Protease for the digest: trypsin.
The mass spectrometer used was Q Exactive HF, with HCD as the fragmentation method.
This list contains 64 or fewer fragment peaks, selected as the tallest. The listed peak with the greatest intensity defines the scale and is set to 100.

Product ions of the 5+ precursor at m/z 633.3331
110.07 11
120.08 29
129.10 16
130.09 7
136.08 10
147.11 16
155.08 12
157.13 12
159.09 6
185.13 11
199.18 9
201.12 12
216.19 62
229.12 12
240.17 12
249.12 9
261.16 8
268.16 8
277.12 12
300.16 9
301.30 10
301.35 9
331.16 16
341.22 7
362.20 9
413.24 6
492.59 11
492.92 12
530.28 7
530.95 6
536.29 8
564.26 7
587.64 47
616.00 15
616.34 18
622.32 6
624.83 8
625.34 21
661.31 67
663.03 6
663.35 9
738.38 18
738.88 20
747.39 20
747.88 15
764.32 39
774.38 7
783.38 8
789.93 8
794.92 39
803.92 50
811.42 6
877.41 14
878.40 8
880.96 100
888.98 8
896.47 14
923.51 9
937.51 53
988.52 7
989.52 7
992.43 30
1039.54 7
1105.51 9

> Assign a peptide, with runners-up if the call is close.
YRQVASHVGLHSASIPGILALDLCPSDTNK
Match confidence: firm, 99%

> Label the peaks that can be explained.
- y1, 147.11
- y2, 261.16
- y3, 362.20
- y5, 564.26
- y6, 661.31
- y6++, 331.16
- y7, 764.32
- y8, 877.41
- y9, 992.43
- y10, 1105.51
- b11++, 624.83
- b14++, 747.39
- b15++, 803.92
- b15+++, 536.29
- b17++, 880.96
- b17+++, 587.64
- b18++, 937.51
- b18+++, 625.34
- b19+++, 663.03
- y1-H2O, 129.10
- y1-NH3, 130.09
- b14-H2O++, 738.38
- b14-NH3++, 738.88
- b15-H2O++, 794.92
- int. PG, 155.08
- int. LA-CO, 157.13
- int. LA, 185.13
- int. SI, 201.12
- int. LD, 229.12
- int. IPG, 268.16
- int. ALD, 300.16
- int. LALD, 413.24
- H immonium, 110.07
- Y immonium, 136.08

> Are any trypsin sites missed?
1, C-terminal to R2.

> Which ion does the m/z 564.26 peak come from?
The peak at m/z 564.26 is assigned to y5, which represents the last 5 residues (SDTNK), charge 1+.

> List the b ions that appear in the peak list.
b11, b14, b15, b17, b18 and b19.